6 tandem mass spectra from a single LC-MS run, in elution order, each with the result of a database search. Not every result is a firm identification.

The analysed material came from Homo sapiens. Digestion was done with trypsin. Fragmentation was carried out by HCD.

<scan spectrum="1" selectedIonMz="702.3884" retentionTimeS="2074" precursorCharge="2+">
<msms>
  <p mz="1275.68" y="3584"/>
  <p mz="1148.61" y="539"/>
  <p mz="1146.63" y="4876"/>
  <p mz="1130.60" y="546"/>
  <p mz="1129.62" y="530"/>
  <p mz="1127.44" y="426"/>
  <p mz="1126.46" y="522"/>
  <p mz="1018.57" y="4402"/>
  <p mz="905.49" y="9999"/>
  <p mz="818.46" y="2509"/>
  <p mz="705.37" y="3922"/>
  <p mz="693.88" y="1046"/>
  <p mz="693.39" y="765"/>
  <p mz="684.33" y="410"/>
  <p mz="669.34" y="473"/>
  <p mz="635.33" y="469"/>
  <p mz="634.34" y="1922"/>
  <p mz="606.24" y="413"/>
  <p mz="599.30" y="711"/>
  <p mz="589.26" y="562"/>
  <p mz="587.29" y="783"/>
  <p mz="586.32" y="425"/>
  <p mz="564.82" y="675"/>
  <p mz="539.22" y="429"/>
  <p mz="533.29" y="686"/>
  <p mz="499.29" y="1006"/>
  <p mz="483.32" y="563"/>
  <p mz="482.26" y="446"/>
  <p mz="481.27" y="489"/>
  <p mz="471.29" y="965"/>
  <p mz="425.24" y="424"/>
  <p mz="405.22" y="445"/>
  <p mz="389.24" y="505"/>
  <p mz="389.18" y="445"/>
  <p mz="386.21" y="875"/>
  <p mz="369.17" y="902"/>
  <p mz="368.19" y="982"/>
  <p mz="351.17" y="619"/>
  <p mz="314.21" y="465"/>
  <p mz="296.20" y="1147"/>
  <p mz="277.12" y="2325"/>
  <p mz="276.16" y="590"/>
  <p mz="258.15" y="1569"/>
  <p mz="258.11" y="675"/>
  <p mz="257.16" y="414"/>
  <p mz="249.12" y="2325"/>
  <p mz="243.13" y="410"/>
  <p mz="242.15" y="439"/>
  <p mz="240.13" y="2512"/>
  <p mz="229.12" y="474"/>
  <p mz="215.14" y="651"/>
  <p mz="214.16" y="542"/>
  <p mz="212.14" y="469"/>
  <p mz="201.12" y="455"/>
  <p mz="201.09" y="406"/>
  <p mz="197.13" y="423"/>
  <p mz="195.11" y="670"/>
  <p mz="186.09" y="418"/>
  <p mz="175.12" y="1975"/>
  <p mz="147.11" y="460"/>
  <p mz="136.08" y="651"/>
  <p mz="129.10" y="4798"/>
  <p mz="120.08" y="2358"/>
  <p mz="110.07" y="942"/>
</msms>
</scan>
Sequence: KQ[Deamidated]QISLATQMVR - secure
Fragment assignments: 175.12 is y1+ | 201.12 is int. IS | 214.16 is int. QI-CO | 240.13 is b2-H2O+ | 242.15 is int. QI | 257.16 is y2-NH3+ | 258.11 is int. Q[Deamidated]Q | 258.15 is b2+ | 296.20 is int. ISL-H2O | 314.21 is int. ISL | 368.19 is b3-H2O+ | 369.17 is b3-NH3+ | 386.21 is b3+ | 471.29 is a4+ | 481.27 is b4-H2O+ | 482.26 is b4-NH3+ | 499.29 is b4+ | 533.29 is y4+ | 564.82 is y10-H2O++ | 586.32 is b5+ | 634.34 is y5+ | 693.39 is precursor-H2O++ | 693.88 is precursor-NH3++ | 705.37 is y6+ | 818.46 is y7+ | 905.49 is y8+ | 1018.57 is y9+ | 1129.62 is y10-NH3+ | 1130.60 is b10+ | 1146.63 is y10+ | 1275.68 is y11+

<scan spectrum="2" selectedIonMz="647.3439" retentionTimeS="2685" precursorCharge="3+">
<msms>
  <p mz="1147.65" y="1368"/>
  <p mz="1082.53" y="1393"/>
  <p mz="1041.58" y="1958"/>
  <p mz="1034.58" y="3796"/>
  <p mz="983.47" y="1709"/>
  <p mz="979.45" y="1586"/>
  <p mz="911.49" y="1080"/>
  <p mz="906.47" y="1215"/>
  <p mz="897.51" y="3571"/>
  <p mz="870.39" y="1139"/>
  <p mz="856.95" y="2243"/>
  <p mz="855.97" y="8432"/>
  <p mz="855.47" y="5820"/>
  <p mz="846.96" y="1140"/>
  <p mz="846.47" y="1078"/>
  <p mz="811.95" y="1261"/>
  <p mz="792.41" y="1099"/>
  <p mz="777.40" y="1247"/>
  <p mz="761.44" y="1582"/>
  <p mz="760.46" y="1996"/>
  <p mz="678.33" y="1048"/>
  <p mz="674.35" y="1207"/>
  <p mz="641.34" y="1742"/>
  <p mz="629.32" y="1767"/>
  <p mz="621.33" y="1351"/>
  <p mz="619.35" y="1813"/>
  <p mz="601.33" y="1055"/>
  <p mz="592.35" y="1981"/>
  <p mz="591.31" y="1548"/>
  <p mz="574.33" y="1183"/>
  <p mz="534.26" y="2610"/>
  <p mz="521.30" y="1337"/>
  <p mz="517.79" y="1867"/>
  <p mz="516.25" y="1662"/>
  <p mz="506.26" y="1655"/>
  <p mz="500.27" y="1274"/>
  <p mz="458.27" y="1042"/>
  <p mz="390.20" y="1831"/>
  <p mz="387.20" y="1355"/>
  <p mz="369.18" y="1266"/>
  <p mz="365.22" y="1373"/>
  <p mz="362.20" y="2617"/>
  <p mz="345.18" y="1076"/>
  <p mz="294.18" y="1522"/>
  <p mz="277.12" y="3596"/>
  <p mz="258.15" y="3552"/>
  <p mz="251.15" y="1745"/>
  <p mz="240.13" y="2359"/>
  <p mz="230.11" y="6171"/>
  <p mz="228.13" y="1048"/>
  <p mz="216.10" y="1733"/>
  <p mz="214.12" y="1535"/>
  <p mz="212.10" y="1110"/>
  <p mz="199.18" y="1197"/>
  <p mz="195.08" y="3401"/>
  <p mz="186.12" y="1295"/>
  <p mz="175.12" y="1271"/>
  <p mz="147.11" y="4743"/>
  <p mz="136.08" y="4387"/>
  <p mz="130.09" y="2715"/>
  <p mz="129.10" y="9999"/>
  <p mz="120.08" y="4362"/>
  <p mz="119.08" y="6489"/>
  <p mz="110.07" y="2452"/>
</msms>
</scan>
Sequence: TQSTNFLIHHLTALSQK at M+1 - favoured or TQSTN[Deamidated]FLIHHLTALSQK - outside chance
Fragment assignments (first sequence): 110.07 is H immonium | 120.08 is F immonium | 129.10 is y1-H2O+ | 130.09 is y1-NH3+ | 147.11 is y1+ | 212.10 is b2-H2O+ | 230.11 is b2+ | 258.15 is y2-NH3+ | 345.18 is y3-NH3+ | 362.20 is y3+ | 458.27 is y4-NH3+ | 517.79 is y9++ | 574.33 is y10++ | 641.34 is precursor-NH3+++ | 760.46 is y7+ | 761.44 is y13++ | 811.95 is y14++ | 846.47 is y15-H2O++ | 846.96 is y15-NH3++ | 855.47 is y15++ | 855.97 is y15++ iso1 | 897.51 is y8+ | 1034.58 is y9+ | 1147.65 is y10+

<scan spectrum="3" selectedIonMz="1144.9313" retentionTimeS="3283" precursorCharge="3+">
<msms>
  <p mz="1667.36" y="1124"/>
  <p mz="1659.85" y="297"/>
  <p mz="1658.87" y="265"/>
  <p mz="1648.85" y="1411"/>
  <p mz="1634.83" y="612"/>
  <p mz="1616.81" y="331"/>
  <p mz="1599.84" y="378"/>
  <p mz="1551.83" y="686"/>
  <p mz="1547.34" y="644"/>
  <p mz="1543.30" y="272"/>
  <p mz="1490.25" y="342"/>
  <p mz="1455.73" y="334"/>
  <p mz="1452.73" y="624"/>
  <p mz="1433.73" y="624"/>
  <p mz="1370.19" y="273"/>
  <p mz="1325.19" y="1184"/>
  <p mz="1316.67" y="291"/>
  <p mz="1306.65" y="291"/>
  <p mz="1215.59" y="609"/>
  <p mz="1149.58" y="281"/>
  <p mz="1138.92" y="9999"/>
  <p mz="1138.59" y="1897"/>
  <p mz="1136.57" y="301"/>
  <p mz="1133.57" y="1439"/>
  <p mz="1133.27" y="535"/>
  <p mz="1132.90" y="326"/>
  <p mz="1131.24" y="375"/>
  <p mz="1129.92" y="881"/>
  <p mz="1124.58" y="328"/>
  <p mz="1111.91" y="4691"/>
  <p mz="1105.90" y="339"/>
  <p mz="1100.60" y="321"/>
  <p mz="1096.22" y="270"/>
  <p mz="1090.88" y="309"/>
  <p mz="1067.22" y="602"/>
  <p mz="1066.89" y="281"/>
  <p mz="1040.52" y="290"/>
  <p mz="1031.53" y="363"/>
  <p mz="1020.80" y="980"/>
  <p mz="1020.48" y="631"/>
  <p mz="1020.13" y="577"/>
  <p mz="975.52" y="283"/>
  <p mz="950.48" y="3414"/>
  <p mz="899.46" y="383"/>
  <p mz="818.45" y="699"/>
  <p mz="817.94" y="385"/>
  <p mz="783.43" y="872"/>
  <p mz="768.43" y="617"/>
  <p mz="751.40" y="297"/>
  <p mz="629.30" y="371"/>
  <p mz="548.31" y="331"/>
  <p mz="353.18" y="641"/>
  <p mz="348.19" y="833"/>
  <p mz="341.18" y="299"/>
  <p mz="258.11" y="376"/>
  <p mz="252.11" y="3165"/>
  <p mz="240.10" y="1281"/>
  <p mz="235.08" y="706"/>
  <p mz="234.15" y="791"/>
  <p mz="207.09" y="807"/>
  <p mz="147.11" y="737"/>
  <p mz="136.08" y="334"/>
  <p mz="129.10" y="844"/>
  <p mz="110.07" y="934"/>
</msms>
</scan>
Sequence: [Acetyl]-GIEILTDMSRPVELSDRETLLNSATTSLNSK - probable
Fragment assignments: 129.10 is y1-H2O+ | 147.11 is y1+ | 234.15 is y2+ | 348.19 is y3+ | 548.31 is y5+ | 817.94 is y15++ | 818.45 is y15++ iso1 | 975.52 is y18++ | 1031.53 is y19-NH3++ | 1111.91 is y30+++ | 1138.92 is precursor-H2O+++ | 1149.58 is b20++ | 1306.65 is b23++ | 1316.67 is y24-NH3++ | 1325.19 is y24++ | 1543.30 is b28++ | 1634.83 is b30-H2O++ | 1658.87 is y30-NH3++ | 1667.36 is y30++

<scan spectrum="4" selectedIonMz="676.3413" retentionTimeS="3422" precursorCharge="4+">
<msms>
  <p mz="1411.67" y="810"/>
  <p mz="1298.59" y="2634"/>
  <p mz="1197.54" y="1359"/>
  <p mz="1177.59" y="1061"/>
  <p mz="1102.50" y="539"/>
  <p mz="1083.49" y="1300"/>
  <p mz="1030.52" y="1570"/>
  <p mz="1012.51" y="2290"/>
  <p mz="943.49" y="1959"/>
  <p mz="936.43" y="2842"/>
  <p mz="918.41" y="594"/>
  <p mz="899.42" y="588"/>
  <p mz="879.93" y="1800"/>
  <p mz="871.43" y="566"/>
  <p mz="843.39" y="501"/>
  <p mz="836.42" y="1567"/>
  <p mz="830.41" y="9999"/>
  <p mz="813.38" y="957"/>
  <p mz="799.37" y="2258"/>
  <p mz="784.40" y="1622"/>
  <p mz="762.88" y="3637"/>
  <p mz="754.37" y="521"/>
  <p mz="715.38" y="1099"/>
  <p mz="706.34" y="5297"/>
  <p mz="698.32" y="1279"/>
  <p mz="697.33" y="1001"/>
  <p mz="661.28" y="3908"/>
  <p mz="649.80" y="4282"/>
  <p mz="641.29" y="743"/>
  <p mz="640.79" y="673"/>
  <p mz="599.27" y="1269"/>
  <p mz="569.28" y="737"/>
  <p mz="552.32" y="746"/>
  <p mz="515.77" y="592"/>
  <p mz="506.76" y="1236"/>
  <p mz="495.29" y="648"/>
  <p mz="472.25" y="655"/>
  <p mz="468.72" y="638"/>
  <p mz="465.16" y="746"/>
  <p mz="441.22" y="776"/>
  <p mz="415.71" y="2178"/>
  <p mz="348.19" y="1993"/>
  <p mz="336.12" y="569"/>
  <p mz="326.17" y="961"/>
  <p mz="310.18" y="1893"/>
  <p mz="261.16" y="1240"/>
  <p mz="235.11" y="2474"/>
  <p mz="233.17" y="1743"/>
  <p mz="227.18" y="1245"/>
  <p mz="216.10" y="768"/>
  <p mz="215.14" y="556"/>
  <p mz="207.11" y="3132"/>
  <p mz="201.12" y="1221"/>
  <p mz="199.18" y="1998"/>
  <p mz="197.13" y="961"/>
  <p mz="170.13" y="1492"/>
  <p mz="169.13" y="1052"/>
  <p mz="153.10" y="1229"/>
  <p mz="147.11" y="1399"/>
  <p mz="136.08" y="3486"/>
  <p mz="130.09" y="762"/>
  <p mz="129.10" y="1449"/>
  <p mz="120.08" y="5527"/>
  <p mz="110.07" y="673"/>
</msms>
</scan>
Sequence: [Acetyl]-KPVEGYDISFLITNFHTEQMYK - probable
Fragment assignments: 110.07 is H immonium | 120.08 is F immonium | 129.10 is y1-H2O+ | 130.09 is y1-NH3+ | 136.08 is Y immonium | 147.11 is y1+ | 169.13 is int. PV-CO | 197.13 is int. PV | 199.18 is int. LI-CO | 201.12 is int. IS | 207.11 is int. SF-CO | 215.14 is int. IT | 216.10 is int. TN | 227.18 is int. LI | 233.17 is int. FL-CO | 235.11 is int. SF | 261.16 is int. FL | 310.18 is y2+ | 326.17 is int. PVE | 336.12 is int. GYD | 348.19 is int. ISF | 441.22 is y3+ | 465.16 is int. EGYD | 468.72 is y7++ | 569.28 is y4+ | 599.27 is y9++ | 640.79 is y10-H2O++ | 641.29 is y10-NH3++ | 649.80 is y10++ | 661.28 is int. PVEGYD | 697.33 is y11-H2O++ | 698.32 is y5+ | 706.34 is y11++ | 754.37 is y12-NH3++ | 762.88 is y12++ | 799.37 is y6+ | 813.38 is b7-H2O+ | 836.42 is y13++ | 871.43 is y14-NH3++ | 879.93 is y14++ | 918.41 is y7-H2O+ | 936.43 is y7+ | 1083.49 is y8+ | 1197.54 is y9+ | 1298.59 is y10+ | 1411.67 is y11+

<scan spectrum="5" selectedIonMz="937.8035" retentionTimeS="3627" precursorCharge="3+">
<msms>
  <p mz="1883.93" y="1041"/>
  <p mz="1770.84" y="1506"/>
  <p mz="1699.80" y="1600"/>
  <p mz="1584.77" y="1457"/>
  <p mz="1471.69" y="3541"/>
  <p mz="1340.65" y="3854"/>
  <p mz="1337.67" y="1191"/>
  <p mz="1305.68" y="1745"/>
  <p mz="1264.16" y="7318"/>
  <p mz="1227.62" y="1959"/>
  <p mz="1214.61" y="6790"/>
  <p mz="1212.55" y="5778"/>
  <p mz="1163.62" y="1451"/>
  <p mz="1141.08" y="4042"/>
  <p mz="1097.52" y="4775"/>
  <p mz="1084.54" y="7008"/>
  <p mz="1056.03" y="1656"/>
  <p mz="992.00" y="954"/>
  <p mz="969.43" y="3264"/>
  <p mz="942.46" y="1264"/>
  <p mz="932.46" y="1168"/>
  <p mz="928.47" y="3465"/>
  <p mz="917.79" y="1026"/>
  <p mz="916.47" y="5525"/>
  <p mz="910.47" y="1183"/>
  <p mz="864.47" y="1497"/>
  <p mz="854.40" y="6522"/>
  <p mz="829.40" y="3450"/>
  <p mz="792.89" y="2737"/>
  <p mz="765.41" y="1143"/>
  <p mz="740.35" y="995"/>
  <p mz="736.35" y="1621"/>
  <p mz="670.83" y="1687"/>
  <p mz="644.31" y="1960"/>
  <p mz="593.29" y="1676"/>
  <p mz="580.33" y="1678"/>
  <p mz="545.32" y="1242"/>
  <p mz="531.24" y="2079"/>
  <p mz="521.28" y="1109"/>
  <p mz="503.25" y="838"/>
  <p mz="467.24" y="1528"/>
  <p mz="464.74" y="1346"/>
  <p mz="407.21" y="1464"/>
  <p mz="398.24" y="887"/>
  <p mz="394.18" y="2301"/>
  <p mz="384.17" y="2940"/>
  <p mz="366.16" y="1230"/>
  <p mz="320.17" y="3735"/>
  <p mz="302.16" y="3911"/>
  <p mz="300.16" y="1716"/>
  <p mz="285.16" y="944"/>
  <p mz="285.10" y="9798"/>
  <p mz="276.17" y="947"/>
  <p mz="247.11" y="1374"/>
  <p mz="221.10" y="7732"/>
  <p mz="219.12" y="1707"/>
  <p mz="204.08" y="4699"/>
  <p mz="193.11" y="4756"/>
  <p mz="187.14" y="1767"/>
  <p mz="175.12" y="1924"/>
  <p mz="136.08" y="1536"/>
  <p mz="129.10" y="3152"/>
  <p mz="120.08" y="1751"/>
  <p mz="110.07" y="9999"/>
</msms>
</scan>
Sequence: HM[Oxidation]VFLGGAVLADIMKDKDNFWMTR - secure
Fragment assignments: 110.07 is H immonium | 120.08 is F immonium | 175.12 is y1+ | 219.12 is int. M[Oxidation]V-CO | 221.10 is b2-CH4SO+ | 247.11 is int. M[Oxidation]V | 276.17 is y2+ | 285.10 is b2+ | 285.16 is int. GGAV | 300.16 is int. LAD | 320.17 is b3-CH4SO+ | 366.16 is b3-H2O+ | 384.17 is b3+ | 394.18 is int. M[Oxidation]VF | 407.21 is y3+ | 464.74 is b9++ | 467.24 is b4-CH4SO+ | 503.25 is a4+ | 521.28 is b10++ | 531.24 is b4+ | 580.33 is b5-CH4SO+ | 593.29 is y4+ | 670.83 is y10++ | 736.35 is y11++ | 740.35 is y5+ | 765.41 is b8-CH4SO+ | 792.89 is y12++ | 829.40 is b8+ | 854.40 is y6+ | 864.47 is b9-CH4SO+ | 910.47 is b9-H2O+ | 916.47 is precursor-CH4SO+++ | 928.47 is b9+ | 942.46 is y15++ | 969.43 is y7+ | 992.00 is y16++ | 1056.03 is y18++ | 1084.54 is y19++ | 1097.52 is y8+ | 1141.08 is y20++ | 1163.62 is b12-CH4SO+ | 1212.55 is y9+ | 1214.61 is y21++ | 1227.62 is b12+ | 1264.16 is y22++ | 1337.67 is y23++ | 1340.65 is y10+ | 1471.69 is y11+ | 1584.77 is y12+ | 1699.80 is y13+ | 1770.84 is y14+ | 1883.93 is y15+

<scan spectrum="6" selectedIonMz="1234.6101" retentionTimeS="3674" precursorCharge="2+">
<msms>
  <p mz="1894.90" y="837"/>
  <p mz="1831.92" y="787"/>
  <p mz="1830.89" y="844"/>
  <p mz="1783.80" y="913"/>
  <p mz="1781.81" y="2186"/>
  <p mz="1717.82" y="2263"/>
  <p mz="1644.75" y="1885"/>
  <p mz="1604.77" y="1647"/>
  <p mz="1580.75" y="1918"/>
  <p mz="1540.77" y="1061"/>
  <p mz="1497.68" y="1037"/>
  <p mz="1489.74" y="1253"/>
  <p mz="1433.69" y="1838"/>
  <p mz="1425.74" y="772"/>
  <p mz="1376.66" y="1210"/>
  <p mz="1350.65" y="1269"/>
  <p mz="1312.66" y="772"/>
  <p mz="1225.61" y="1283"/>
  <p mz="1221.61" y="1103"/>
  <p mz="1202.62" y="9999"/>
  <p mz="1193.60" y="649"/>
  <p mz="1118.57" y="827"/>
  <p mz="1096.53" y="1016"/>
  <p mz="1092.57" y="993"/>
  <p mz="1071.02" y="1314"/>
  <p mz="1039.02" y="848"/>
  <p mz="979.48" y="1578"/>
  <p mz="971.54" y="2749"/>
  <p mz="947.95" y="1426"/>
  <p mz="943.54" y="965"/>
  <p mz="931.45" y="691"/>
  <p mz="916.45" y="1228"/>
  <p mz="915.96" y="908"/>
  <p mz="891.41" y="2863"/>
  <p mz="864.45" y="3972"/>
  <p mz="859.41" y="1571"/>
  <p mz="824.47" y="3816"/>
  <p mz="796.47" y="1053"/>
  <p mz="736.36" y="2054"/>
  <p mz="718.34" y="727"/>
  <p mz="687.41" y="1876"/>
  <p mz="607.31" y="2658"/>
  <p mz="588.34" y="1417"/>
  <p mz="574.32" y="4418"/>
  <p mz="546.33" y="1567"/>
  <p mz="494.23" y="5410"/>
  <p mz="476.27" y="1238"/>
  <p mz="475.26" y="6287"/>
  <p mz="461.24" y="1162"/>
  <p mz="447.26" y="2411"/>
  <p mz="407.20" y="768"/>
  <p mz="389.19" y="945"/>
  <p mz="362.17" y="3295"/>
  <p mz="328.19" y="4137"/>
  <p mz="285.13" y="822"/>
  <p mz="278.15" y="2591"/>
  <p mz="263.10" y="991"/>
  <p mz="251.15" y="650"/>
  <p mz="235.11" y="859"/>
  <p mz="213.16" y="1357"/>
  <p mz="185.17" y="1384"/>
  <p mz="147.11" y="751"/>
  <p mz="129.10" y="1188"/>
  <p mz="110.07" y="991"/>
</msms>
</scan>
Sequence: LVDFVIHFM[Oxidation]EEIDKEISEMK - secure
Fragment assignments: 110.07 is H immonium | 129.10 is y1-H2O+ | 147.11 is y1+ | 185.17 is a2+ | 213.16 is b2+ | 235.11 is int. DF-CO | 251.15 is int. IH | 263.10 is int. DF | 278.15 is y2+ | 285.13 is int. HF | 328.19 is b3+ | 362.17 is int. VDF | 389.19 is y3-H2O+ | 407.20 is y3+ | 447.26 is a4+ | 461.24 is int. VDFV | 475.26 is b4+ | 494.23 is y4+ | 546.33 is a5+ | 574.32 is b5+ | 607.31 is y5+ | 687.41 is b6+ | 718.34 is y6-H2O+ | 736.36 is y6+ | 796.47 is a7+ | 824.47 is b7+ | 859.41 is y14-CH4SO++ | 864.45 is y7+ | 891.41 is y14++ | 915.96 is y15-CH4SO++ | 931.45 is b15++ | 943.54 is a8+ | 947.95 is y15++ | 971.54 is b8+ | 979.48 is y8+ | 1039.02 is y17-CH4SO++ | 1071.02 is y17++ | 1092.57 is y9+ | 1118.57 is b9+ | 1202.62 is precursor-CH4SO++ | 1221.61 is y10+ | 1225.61 is precursor-H2O++ | 1312.66 is b11-CH4SO+ | 1350.65 is y11+ | 1376.66 is b11+ | 1425.74 is b12-CH4SO+ | 1433.69 is y12-CH4SO+ | 1489.74 is b12+ | 1497.68 is y12+ | 1540.77 is b13-CH4SO+ | 1580.75 is y13-CH4SO+ | 1604.77 is b13+ | 1644.75 is y13+ | 1717.82 is y14-CH4SO+ | 1781.81 is y14+ | 1830.89 is y15-CH4SO+ | 1894.90 is y15+